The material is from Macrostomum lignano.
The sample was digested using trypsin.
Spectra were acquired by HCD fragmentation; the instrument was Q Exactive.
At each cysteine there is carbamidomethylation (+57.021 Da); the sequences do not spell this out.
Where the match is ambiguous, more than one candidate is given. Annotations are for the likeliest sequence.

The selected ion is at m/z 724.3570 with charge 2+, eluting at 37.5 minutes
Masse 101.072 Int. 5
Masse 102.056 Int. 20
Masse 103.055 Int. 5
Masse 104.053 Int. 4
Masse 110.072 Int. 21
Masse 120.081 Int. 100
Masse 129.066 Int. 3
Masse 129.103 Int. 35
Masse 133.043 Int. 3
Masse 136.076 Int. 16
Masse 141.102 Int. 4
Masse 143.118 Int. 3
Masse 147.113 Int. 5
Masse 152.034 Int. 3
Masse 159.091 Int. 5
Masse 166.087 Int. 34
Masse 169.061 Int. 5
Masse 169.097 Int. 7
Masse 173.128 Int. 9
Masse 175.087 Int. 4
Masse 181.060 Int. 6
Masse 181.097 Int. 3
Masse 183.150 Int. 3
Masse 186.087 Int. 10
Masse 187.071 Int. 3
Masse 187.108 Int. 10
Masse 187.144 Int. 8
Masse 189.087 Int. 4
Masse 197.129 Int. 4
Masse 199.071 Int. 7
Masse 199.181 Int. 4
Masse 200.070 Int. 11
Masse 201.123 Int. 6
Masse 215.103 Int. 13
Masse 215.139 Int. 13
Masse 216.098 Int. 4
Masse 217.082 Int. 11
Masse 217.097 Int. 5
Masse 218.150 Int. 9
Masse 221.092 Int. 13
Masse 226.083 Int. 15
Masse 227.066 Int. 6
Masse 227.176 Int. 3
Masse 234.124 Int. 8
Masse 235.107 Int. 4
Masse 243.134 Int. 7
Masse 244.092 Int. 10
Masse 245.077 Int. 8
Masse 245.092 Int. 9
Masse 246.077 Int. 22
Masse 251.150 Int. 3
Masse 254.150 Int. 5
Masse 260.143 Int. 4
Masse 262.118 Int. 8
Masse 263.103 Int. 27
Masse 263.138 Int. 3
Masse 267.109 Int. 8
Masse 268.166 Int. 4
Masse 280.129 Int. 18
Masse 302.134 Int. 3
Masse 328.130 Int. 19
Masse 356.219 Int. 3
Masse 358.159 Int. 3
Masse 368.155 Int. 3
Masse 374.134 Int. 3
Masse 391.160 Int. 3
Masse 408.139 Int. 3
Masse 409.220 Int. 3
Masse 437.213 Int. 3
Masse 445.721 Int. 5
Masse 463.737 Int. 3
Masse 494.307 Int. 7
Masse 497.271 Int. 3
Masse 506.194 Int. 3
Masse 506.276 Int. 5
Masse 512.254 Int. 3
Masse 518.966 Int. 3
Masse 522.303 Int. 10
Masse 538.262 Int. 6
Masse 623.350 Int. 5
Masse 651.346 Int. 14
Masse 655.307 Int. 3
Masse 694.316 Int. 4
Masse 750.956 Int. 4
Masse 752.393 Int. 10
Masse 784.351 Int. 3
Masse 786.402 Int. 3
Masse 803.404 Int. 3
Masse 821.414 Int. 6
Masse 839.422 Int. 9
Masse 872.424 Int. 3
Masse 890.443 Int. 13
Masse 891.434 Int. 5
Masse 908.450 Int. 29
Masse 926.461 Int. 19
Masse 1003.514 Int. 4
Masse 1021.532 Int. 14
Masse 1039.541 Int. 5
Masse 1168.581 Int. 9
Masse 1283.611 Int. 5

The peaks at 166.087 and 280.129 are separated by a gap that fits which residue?
gap=114.042; residue=asparagine (N); residue mass=114.043

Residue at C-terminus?
Residue: phenylalanine (F).

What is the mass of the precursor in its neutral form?
The m/z less the proton mass (1.00728), all multiplied by 2, is 1446.699 Da.

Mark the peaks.
Imm-E 102.056, Imm-H 110.072, Imm-F 120.081, y_1 166.087, int(SI-28) 173.128, a_2 187.144, int(TS) 189.087, b_2-18 197.129, int(SI) 201.123, b_2 215.139, int(EN-28) 216.098, int(EN-18) 226.083, int(IE) 243.134, int(EN) 244.092, int(LH) 251.150, b_3-18 254.150, y_2-18 262.118, y_2-17 263.103, int(HE) 267.109, y_2 280.129, int(HET) 368.155, y_3-18 391.160, int(TGLH) 409.220, int(GLHE) 437.213, b_9(2+) 463.737, a_5 494.307, b_5 522.303, a_6 623.350, b_6 651.346, b_7 752.393, b_8-18 821.414, b_8 839.422, b_9-18 908.450, b_9 926.461, b_10-18 1021.532, b_10 1039.541, b_11 1168.581

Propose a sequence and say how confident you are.
LTGLHETSSIENF
Confidence: 0.99

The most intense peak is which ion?
What appears at m/z 120.081 is Imm-F, namely the immonium ion of phenylalanine.

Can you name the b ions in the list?
b2, b5, b6, b7, b8, b9, b10 and b11.

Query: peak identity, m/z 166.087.
It is y_1 at m/z 166.087: the last residue (F), charge 1+.